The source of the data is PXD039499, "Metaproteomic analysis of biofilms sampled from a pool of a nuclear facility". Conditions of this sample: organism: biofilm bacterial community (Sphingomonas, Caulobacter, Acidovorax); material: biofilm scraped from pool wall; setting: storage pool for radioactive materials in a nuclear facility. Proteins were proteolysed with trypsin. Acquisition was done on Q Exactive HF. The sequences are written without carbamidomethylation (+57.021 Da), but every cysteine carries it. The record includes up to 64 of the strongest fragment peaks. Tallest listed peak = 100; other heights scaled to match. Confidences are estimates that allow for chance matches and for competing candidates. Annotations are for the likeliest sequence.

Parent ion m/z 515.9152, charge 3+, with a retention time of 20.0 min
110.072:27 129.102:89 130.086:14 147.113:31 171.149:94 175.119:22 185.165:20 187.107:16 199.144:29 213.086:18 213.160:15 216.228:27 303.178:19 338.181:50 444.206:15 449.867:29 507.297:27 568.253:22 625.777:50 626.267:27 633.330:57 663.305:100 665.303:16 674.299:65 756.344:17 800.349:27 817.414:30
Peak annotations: 175.119 (y1 +R); 303.178 (y2 +Q); 663.305 (y6); 568.253 (y10++); 625.777 (y11++ +D); 674.299 (y12++ +P); 449.867 (y12+++); 199.144 (b2 +VV); 171.149 (a2); 213.086 (int(PD)); 110.072 (Imm-H)
Call: VVPDSFTHGSSEQR (0.99)
Modifications: none
Matched intensity: 50%
Backbone bonds with an ion: 6 of 13
Precursor neutral mass: 1544.724 Da
Stretches of unproven order: S5-H8, G9-E12